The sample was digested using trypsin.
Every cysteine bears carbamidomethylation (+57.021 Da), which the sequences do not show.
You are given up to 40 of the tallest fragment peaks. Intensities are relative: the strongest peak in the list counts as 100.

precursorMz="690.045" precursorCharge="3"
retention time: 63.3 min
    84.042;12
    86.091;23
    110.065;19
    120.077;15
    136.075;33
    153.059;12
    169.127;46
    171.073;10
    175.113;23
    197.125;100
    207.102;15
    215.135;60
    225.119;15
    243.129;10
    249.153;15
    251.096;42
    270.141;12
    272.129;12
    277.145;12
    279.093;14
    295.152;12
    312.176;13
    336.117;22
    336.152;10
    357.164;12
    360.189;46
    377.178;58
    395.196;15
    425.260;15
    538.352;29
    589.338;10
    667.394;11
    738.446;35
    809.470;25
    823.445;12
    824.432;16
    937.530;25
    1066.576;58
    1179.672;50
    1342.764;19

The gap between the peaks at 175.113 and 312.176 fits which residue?
The interval measures 137.063 and matches histidine (H), residue mass 137.059.

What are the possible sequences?
ELTSVPVYLEQAAELIHR
Match confidence: secure, 99%

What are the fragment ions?
136.075 imm Y, 175.113 y1, 215.135 a2, 225.119 b2-18, 243.129 b2, 272.129 int(AAE), 295.152 y2-17, 312.176 y2, 425.260 y3, 538.352 y4, 667.394 y5, 738.446 y6, 809.470 y7, 937.530 y8, 1066.576 y9, 1179.672 y10, 1342.764 y11

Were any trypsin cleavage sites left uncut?
Missed cleavages: none.